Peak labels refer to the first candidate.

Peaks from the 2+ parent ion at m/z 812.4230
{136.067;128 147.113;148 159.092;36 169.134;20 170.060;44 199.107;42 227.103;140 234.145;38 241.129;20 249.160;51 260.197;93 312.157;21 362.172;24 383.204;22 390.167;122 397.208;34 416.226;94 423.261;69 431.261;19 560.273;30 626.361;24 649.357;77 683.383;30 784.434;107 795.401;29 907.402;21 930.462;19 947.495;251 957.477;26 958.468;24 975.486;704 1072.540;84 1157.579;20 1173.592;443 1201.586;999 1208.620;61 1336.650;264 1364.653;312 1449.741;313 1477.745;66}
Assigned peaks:
ion	m/z
y1 +K	147.113
y2 +I	260.197
y3 +Y	423.261
y5 +PE	649.357
y10	1208.620
b4	416.226
b6 +PL	626.361
b7 +G	683.383
b9 +EY	975.486
b10 +P	1072.540
b11 +E	1201.586
b12 +Y	1364.653
b13 +I	1477.745
b8-NH3	795.401
b9-H2O	957.477
b9-NH3	958.468
a9	947.495
a11	1173.592
a12	1336.650
a13	1449.741
PE-CO internal	199.107
PE internal	227.103
EYP internal	390.167
PLGE internal	397.208
PLGEY internal	560.273
Possible peptides:
- SATRPLGEYPEYIK: 99%
Theoretical neutral mass: 1622.8304 Da
Mass error: +0.6 ppm
Share of listed intensity explained: 88%
Backbone bonds with an ion: 8 of 13
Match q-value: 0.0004
Termini: one end was not made by the enzyme
Order taken from the database: S1-R4, P5-L6, E8-Y9

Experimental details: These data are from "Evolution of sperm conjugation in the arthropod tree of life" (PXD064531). Conditions of this sample: organism: Cuerna striata; material: spermatostyles (pooled from several males); extract: SDS-PAGE gel slice, in-gel tryptic digest; fraction: gel slice 3. Protein digestion was performed with trypsin. Measured on Orbitrap Fusion Lumos.